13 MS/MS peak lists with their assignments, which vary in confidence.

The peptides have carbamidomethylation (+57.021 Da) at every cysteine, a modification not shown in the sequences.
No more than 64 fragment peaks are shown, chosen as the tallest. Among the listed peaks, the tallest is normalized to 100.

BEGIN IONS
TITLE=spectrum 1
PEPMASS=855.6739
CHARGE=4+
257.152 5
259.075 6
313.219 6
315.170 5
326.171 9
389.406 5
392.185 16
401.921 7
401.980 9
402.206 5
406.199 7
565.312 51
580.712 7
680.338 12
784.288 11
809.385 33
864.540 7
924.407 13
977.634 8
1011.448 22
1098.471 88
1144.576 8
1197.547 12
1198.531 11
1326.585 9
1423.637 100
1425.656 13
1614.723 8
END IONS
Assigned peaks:
565.312  y4
680.338  y5
809.385  y6
924.407  y7
1011.448  y8
1098.471  y9
1197.547  y10
1326.585  y11
1423.637  y12
315.170  b3
326.171  internal-PEV
Likeliest peptide: SLNSEM(+15.99)DNILANLRLPAKPEVSSDEDVQYR
Match probability: 90%

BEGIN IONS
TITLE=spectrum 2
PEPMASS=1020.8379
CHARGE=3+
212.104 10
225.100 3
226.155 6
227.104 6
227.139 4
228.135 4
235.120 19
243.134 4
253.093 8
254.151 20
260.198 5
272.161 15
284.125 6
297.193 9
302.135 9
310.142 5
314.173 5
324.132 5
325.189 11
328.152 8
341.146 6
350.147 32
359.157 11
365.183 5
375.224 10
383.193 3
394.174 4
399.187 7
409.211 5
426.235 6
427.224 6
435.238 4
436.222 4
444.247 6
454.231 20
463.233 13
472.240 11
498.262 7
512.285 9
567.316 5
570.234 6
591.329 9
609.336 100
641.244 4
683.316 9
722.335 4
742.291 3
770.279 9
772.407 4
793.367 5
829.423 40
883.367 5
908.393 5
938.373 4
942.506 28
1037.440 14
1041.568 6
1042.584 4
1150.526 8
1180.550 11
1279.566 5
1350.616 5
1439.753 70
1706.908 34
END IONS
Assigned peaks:
260.198  y2
375.224  y3
512.285  y4
609.336  y5
772.407  y6
829.423  y7
942.506  y8
1041.568  y9
1439.753  y13
1706.908  y16
272.161  b3
472.240  b5
591.329  y5-H2O
254.151  b3-H2O
325.189  b4-H2O
454.231  b5-H2O
567.316  b6-H2O
444.247  a5
225.100  internal-DH-CO
227.104  internal-PE
235.120  internal-HP
243.134  internal-EI
253.093  internal-DH
284.125  internal-TAE-H2O
302.135  internal-TAE
310.142  internal-PET-H2O
314.173  internal-AEI
324.132  internal-ADH
328.152  internal-PET
350.147  internal-DHP
359.157  internal-GTAE
399.187  internal-PETA
463.233  internal-PHDI
Likeliest peptide: LGTAEIEDAMADHPAVPETAVIGYPHDIK
Match probability: 90%

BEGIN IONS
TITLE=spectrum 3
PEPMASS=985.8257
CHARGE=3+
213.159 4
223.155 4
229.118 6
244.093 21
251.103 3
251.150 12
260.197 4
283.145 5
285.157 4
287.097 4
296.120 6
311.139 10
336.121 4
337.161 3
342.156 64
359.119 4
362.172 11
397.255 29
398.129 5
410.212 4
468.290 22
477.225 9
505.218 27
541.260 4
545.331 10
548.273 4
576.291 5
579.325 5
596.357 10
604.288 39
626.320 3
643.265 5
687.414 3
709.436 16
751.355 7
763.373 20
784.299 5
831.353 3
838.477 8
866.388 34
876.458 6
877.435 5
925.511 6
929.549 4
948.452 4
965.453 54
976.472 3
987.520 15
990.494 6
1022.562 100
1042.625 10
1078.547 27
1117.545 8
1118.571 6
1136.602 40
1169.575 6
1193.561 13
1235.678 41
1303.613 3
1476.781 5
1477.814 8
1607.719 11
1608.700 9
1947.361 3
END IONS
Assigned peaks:
260.197  y2
397.255  y3
468.290  y4
596.357  y5
709.436  y6
838.477  y7
925.511  y8
1022.562  y9
1136.602  y10
1235.678  y11
342.156  b3
505.218  b4
604.288  b5
751.355  b6
866.388  b7
965.453  b8
1078.547  b9
1193.561  b10
1607.719  b14
579.325  y5-NH3
1303.613  b11-H2O
477.225  a4
576.291  a5
213.159  internal-VL
223.155  internal-HL-CO
229.118  internal-LD
244.093  internal-DQ
251.150  internal-HL
283.145  internal-FY-CO
285.157  internal-GNI
287.097  internal-DGN
311.139  internal-FY
337.161  internal-QAH
359.119  internal-DQD
362.172  internal-VFD
Likeliest peptide: GHFYVFDVLDQDGNIVNPSEIQAHLK
Match probability: 99%

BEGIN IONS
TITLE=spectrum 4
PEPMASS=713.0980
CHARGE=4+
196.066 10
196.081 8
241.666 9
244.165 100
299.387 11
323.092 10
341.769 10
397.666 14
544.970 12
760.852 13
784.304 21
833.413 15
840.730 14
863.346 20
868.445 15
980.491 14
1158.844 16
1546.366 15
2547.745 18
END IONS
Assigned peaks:
244.165  y2
833.413  b8
Likeliest peptide: KDGGQYALVAACAAGGQGHAM(+15.99)IVEAYPK
Match probability: 60%

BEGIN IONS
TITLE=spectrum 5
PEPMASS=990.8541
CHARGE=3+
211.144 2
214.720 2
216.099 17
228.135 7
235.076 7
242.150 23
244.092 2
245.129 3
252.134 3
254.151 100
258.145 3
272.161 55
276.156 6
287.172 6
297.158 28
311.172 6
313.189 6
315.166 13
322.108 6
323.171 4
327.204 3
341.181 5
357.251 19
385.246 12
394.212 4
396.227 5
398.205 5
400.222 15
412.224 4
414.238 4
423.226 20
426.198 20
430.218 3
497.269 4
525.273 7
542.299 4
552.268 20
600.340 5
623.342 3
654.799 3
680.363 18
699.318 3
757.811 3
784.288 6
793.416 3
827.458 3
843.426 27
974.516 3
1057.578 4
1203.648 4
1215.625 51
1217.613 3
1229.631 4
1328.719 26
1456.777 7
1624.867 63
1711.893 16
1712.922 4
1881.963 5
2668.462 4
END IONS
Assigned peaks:
276.156  y2
423.226  y3
552.268  y4
680.363  y5
843.426  y6
1215.625  y10
1328.719  y11
1456.777  y12
1624.867  y14
1711.893  y15
1229.631  y23^2
272.161  b3
385.246  b4
600.340  b6
827.458  b9
258.145  y2-H2O
1881.963  y17-CH4SO
254.151  b3-H2O
357.251  a4
216.099  internal-QS
228.135  internal-AGV
235.076  internal-SM(+15.99)
242.150  internal-LQ
297.158  internal-PAQ
313.189  internal-ALQ
315.166  internal-SAGV
322.108  internal-SM(+15.99)S
327.204  internal-AGVV
400.222  internal-SALQ
Likeliest peptide: ISALQSAGVVVSM(+15.99)SPAQLGTTIYKEFEK
Match probability: 99%

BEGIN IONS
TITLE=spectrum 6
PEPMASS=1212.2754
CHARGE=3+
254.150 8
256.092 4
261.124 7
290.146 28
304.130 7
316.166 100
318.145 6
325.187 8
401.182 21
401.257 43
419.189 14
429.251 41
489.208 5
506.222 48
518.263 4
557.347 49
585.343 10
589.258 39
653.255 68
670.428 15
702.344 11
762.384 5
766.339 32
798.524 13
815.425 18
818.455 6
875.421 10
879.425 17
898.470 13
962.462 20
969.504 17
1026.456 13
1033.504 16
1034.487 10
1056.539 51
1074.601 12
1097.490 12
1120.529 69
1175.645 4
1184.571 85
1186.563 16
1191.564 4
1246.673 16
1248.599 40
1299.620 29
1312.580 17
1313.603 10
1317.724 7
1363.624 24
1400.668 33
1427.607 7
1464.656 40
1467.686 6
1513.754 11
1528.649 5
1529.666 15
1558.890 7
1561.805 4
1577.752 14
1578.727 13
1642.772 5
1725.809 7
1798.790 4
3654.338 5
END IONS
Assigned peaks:
290.146  y2
419.189  y3
506.222  y4
653.255  y5
766.339  y6
879.425  y7
1026.456  y8
1097.490  y9
1312.580  y12
1427.607  y13
1528.649  y14
557.347  b5
670.428  b6
798.524  b7
1558.890  b15
401.182  y3-H2O
589.258  y5-CH4SO
702.344  y6-CH4SO
815.425  y7-CH4SO
962.462  y8-CH4SO
1120.529  y10-CH4SO
1191.564  y11-CH4SO
1464.656  y14-CH4SO
1577.752  y15-CH4SO
316.166  internal-PAF
318.145  internal-PYG
429.251  internal-PAFI
518.263  internal-PYGTV
Likeliest peptide: LKPAFIKPYGTVTAANSSFLTDGASAM(+15.99)LIM(+15.99)SEDR
Match probability: 90%

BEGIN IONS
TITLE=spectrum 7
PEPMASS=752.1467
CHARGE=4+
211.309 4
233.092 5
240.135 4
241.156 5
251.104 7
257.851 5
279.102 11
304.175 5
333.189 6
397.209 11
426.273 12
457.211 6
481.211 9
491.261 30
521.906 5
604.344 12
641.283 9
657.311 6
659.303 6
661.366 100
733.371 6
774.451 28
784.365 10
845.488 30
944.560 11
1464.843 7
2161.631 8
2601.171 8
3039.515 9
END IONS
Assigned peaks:
333.189  y3
491.261  y5
604.344  y6
661.366  y7
774.451  y8
845.488  y9
944.560  y10
279.102  b2
251.104  a2
426.273  internal-PSLK
457.211  internal-PPFD
Likeliest peptide: YDPSLKPPFDIGFEGIGEVVALGLSASAR
Match probability: 90%

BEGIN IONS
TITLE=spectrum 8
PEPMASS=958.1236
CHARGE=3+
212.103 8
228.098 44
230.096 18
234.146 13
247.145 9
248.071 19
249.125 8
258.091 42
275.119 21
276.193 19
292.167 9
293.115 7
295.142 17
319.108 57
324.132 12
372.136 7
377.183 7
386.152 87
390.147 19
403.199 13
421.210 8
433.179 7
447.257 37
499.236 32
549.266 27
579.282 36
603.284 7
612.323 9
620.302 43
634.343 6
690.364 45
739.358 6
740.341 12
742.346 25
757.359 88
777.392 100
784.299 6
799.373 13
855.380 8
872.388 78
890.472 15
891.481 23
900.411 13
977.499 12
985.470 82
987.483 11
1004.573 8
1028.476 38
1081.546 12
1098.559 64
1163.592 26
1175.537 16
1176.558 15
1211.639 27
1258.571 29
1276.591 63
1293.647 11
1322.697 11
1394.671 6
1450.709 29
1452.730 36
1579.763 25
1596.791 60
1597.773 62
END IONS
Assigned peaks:
234.146  y2
549.266  y5
620.302  y6
757.359  y7
872.388  y8
985.470  y9
1098.559  y10
1211.639  y11
1596.791  y14
292.167  b2
421.210  b3
579.282  b5
742.346  b6
799.373  b7
900.411  b8
1028.476  b9
1175.537  b10
1276.591  b11
603.284  y6-NH3
739.358  y7-H2O
740.341  y7-NH3
1081.546  y10-NH3
1579.763  y14-NH3
403.199  b3-H2O
1258.571  b11-H2O
230.096  internal-PC-CO
249.125  internal-FT
258.091  internal-PC
293.115  internal-YE
324.132  internal-DHA
377.183  internal-TQF
386.152  internal-PCQ
499.236  internal-PCQL
612.323  internal-PCQLL
Likeliest peptide: KYESAYGTQFTPCQLLLDHANNSSK
Match probability: 99%

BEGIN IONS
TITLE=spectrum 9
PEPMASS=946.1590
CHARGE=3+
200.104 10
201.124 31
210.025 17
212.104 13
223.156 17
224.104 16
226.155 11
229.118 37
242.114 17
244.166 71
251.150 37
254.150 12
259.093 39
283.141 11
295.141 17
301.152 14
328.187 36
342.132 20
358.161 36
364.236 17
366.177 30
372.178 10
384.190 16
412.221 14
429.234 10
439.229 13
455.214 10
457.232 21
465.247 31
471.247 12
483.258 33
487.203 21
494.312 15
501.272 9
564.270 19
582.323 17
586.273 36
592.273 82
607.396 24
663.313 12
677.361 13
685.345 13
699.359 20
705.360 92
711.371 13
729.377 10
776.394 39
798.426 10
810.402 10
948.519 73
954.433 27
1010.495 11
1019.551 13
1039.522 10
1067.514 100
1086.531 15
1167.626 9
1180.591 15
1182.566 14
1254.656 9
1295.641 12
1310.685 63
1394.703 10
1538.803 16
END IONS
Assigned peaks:
244.166  y2
494.312  y4
607.396  y5
948.519  y8
1019.551  y9
1310.685  y12
1538.803  y14
200.104  b3
301.152  b4
501.272  b6
729.377  b8
1086.531  b11
226.155  y2-H2O
283.141  b4-H2O
384.190  b5-H2O
483.258  b6-H2O
582.323  b7-H2O
711.371  b8-H2O
328.187  internal-VVE
342.132  internal-PED
358.161  internal-EVE
364.236  internal-IHI
366.177  internal-DIH
372.178  internal-EEI
429.234  internal-TVVE
455.214  internal-PEDI
457.232  internal-VEVE
471.247  internal-VEEI
487.203  internal-EVEE
592.273  internal-PEDIH
705.360  internal-PEDIHI
Likeliest peptide: AAGTTVVEVEEIVDIGSFAPEDIHIPK
Match probability: 90%

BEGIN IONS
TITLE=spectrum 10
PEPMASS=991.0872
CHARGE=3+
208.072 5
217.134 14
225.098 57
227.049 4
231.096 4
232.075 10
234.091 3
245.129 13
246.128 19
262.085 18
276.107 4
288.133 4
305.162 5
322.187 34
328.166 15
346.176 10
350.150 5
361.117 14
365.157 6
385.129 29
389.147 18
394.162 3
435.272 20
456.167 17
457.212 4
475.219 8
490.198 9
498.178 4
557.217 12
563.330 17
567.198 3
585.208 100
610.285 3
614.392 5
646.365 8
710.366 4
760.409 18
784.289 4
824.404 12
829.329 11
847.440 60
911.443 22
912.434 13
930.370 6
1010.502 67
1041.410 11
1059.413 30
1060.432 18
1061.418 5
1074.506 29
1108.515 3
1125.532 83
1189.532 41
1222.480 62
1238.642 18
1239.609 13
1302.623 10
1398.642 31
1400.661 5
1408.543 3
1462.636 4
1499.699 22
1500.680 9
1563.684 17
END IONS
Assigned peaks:
322.187  y2
435.272  y3
563.330  y4
710.366  y5
824.404  y6
911.443  y7
1074.506  y8
1189.532  y9
1302.623  y10
1462.636  y11
1563.684  y12
225.098  b2
385.129  b3
456.167  b4
585.208  b5
829.329  b7
930.370  b8
1059.413  b9
1222.480  b10
1408.543  b11
305.162  y2-NH3
646.365  y5-CH4SO
760.409  y6-CH4SO
847.440  y7-CH4SO
1010.502  y8-CH4SO
1125.532  y9-CH4SO
1398.642  y11-CH4SO
1499.699  y12-CH4SO
567.198  b5-H2O
1041.410  b9-H2O
557.217  a5
217.134  internal-PF-CO
231.096  internal-TE
232.075  internal-CA
234.091  internal-TC-CO
245.129  internal-PF
262.085  internal-TC
288.133  internal-WT
328.166  internal-PFT-H2O
346.176  internal-PFT
350.150  internal-YW
361.117  internal-CAE
389.147  internal-CLD
394.162  internal-TEY
475.219  internal-EPFT
490.198  internal-TCLD
498.178  internal-HCAE
Likeliest peptide: SHCAEPFTEYWTCLDYSNM(+15.99)QLFR
Match probability: 99%

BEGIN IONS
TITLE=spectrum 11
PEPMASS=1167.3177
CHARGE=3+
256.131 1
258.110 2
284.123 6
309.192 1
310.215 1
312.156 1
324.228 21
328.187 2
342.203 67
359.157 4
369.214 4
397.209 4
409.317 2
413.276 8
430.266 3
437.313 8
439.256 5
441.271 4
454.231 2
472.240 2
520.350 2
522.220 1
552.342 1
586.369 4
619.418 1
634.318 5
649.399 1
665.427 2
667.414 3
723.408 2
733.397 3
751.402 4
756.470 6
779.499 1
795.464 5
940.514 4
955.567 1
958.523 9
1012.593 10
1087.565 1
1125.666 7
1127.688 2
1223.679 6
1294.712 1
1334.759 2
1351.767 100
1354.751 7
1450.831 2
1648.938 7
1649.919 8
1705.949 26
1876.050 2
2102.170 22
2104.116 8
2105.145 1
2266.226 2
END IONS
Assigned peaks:
430.266  y4
586.369  y5
756.470  y7
955.567  y9
1012.593  y10
1125.666  y11
1351.767  y13
1450.831  y14
1648.938  y16
1705.949  y17
1876.050  y19
2102.170  y21
342.203  b3
441.271  b4
1334.759  y13-NH3
413.276  a4
256.131  internal-GPT
258.110  internal-EQ
284.123  internal-PEG
312.156  internal-DVP
324.228  internal-PIL
328.187  internal-LDV
359.157  internal-TEQ
369.214  internal-LGPT
397.209  internal-PEGL
437.313  internal-PILL
439.256  internal-VPEL
454.231  internal-PEGLG
472.240  internal-LTEQ
522.220  internal-TEQY
Likeliest peptide: LLDVPILLTEQYPEGLGPTVPELGAQGIRPVSK
Match probability: 90%

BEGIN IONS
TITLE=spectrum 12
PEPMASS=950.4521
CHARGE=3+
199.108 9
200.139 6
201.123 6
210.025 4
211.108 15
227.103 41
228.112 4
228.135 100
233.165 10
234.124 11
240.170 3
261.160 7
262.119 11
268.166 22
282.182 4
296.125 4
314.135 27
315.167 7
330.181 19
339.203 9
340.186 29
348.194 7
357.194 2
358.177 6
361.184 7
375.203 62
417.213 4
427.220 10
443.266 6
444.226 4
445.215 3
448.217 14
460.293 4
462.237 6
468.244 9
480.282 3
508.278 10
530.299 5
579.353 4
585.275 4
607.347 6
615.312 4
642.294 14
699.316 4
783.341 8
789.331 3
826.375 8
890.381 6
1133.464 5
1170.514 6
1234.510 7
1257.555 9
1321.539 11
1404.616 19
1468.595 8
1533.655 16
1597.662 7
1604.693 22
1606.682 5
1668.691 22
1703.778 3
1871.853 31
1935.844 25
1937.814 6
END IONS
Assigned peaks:
361.184  y3
448.217  y4
585.275  y5
642.294  y6
789.331  y7
890.381  y8
1133.464  y10
1234.510  y11
1321.539  y12
1468.595  y13
1597.662  y14
1668.691  y15
1935.844  y18
228.135  b2
375.203  b3
826.375  y8-CH4SO
1170.514  y11-CH4SO
1404.616  y13-CH4SO
1533.655  y14-CH4SO
1604.693  y15-CH4SO
1871.853  y18-CH4SO
211.108  b2-NH3
357.194  b3-H2O
358.177  b3-NH3
200.139  a2
199.108  internal-PE-CO
201.123  internal-LS
227.103  internal-PE
233.165  internal-FL-CO
234.124  internal-NF-CO
261.160  internal-FL
262.119  internal-NF
268.166  internal-PAV
282.182  internal-LPA
296.125  internal-SPE-H2O
314.135  internal-SPE
330.181  internal-FLS-H2O
339.203  internal-PAVA
340.186  internal-PEL
348.194  internal-FLS
427.220  internal-LSPE
462.237  internal-NFLS
468.244  internal-PAVAE
508.278  internal-PELPA
607.347  internal-PELPAV
615.312  internal-PAVAEF
Likeliest peptide: LNFLSPELPAVAEFSTNETM(+15.99)GHSADR
Match probability: 98%

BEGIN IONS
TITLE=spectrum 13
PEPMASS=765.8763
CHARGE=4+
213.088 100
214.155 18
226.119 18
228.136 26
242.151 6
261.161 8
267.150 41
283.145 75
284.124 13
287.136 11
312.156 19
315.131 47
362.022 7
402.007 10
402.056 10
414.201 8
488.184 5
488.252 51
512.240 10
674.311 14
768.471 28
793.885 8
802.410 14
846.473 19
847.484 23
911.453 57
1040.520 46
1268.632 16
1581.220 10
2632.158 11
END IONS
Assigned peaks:
488.252  y4
674.311  y6
1040.520  y9
1268.632  y11
315.131  b4
414.201  b5
802.410  b8
287.136  y2-NH3
512.240  y9-NH3^2
284.124  internal-APD
312.156  internal-PDV
Likeliest peptide: GGAEVQIFAPDVPQM(+15.99)HVIDHTKGEPSER
Match probability: 90%

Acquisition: Origin (species): Mus musculus. The proteins underwent trypsin digestion. The measurements were made on Q Exactive. The software merged each recognised isotope cluster into one peak at charge 1.